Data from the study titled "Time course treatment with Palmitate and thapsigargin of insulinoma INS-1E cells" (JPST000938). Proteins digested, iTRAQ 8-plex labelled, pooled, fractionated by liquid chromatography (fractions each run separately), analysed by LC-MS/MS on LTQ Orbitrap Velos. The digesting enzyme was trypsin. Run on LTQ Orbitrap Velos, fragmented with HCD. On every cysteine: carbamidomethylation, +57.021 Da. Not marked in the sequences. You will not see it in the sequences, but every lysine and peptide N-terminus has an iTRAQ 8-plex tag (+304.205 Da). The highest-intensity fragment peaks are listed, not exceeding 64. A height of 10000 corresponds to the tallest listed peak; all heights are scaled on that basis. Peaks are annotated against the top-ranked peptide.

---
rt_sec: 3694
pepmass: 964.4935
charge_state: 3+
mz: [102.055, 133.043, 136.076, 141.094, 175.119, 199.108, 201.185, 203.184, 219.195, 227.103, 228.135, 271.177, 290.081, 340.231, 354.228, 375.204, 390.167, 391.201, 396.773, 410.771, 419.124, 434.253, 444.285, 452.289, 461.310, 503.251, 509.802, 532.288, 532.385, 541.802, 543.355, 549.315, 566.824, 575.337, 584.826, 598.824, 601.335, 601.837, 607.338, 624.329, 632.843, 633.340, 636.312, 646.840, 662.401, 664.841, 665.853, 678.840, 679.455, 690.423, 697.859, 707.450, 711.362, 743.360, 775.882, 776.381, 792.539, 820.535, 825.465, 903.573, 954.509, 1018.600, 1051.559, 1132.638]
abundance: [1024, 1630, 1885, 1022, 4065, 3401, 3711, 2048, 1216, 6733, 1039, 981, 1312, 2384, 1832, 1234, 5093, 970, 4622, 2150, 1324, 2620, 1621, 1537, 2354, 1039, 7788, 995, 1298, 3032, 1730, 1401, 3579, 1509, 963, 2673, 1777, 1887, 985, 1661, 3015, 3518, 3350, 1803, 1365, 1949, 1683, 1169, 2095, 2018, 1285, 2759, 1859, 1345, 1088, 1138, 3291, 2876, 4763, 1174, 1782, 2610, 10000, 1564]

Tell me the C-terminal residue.
Arginine, R.

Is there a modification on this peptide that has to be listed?
Yes. To report: oxidation on M5.

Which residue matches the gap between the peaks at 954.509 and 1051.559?
Taking the difference yields 97.050, in agreement with proline (P), residue mass 97.053.

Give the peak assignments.
102.055 imm(E) | 133.043 imm(C(cam)) | 136.076 imm(Y) | 175.119 y1 | 271.177 y2-17 | 354.228 b3(2+) | 375.204 int. LNF | 390.167 int. PEY | 391.201 int. YLN | 410.771 b4(2+) | 419.124 int. CEE | 461.310 b1 | 503.251 int. IPEY | 532.288 y4-17 | 532.385 a2 | 541.802 b6(2+) | 543.355 b2-17 | 549.315 y4 | 598.824 b7(2+) | 662.401 y5 | 678.840 b8(2+) | 679.455 a3 | 690.423 b3-17 | 707.450 b3 | 743.360 b9(2+) | 792.539 a4 | 820.535 b4 | 825.465 y6 | 903.573 b5-64 | 954.509 y7 | 1018.600 b6-64 | 1051.559 y8 | 1132.638 b7-64

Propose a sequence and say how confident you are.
{"RVFIM[Oxidation]DNCEELIPEYLNFIR": "confident, 99%"}

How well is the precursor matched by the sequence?
Since the calculated m/z is 964.4961, the error works out to -2.7 ppm.